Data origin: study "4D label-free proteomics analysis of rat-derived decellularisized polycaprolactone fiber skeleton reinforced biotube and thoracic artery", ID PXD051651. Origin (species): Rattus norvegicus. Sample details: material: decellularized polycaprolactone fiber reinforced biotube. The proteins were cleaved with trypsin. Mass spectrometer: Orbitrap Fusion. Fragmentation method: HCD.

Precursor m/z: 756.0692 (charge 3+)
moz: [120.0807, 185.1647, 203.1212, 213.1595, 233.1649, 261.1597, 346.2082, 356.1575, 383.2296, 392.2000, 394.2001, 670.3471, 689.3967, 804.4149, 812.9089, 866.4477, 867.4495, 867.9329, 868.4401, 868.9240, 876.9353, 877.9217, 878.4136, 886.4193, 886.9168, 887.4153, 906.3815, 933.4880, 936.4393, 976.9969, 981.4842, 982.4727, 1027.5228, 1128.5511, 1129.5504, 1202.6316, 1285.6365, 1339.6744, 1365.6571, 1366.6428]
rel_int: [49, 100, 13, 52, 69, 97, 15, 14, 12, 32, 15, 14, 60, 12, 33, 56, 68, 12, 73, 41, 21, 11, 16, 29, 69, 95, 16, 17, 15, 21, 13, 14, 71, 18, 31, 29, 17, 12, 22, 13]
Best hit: LVTSIQN(+0.98)GIHGPLMDPFVQAK
Chance of being right: 95%
Competing matches: none in contention
Elemental formula: C102H164N26O30S
Monoisotopic mass: 2265.1827 Da
Share of listed intensity explained: 45%
Backbone bonds with an ion: 10 of 20
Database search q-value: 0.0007
Source protein: Tyrosine-protein kinase (Tyk2, A0ABK0LYP8)
Residues: 444-464
Order not fixed by the main ion series: L1-V2, N7-I9, G11-M14, P16-V18, Q19-K21
Explained peaks:
120.0807: F immonium
185.1647: a2
213.1595: b2
346.2082: y3
383.2296: b4-H2O
394.2001: y7-NH3²⁺
670.3471: y12²⁺
689.3967: y6
804.4149: y7
812.9089: y15²⁺
867.9329: y16-H2O²⁺
868.4401: y16-NH3²⁺
876.9353: y16²⁺
933.4880: y17²⁺
976.9969: y18²⁺
1027.5228: y19²⁺
1202.6316: y11
1339.6744: y12